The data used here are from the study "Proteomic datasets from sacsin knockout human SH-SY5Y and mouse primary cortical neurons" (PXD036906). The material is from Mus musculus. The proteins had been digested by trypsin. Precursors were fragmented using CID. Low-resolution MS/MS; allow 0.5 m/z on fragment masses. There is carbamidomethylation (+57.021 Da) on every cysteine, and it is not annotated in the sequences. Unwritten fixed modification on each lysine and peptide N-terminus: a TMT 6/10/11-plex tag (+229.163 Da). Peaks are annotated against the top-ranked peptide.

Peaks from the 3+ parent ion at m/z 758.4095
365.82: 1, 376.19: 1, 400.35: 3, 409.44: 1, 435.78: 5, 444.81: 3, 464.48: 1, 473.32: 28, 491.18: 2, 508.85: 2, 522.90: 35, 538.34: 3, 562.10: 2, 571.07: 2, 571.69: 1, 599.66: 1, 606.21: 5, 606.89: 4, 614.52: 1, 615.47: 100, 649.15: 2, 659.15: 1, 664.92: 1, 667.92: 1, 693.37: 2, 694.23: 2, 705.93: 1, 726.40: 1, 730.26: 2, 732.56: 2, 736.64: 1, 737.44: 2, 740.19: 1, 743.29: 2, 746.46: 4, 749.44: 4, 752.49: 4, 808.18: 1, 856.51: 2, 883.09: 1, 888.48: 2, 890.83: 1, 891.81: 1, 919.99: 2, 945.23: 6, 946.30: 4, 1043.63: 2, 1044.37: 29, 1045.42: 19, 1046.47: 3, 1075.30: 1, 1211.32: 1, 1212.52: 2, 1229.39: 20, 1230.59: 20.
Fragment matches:
649.15	y(4)+
538.34	y(9)++
1229.39	y(11)+ +PG
615.47	y(11)++
693.37	y(13)++ +GV
730.26	b(5)+
945.23	b(8)+ +SAG
473.32	b(8)++
1044.37	b(9)+ +V
522.90	b(9)++
606.21	y(11)-H2O++
752.49	p-H2O+++
946.30	b(8)+ 13C
1045.42	b(9)+ 13C
Call: TSQIASAGVPGPGGSQSADK (very strong)
Modifications: only the fixed ones
Elemental formula: C90[13C]8H163N25[15N]2O34
Theoretical neutral mass: 2272.2065 Da
Mass error: +0.1 ppm
Cleavages seen: 6 of 19
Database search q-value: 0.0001
Source protein: Transmembrane protein 145 (Tmem145, Q8C4U2)
Protein positions: 430-449
Organism: Mus musculus
Measured neutral mass: 2272.207 Da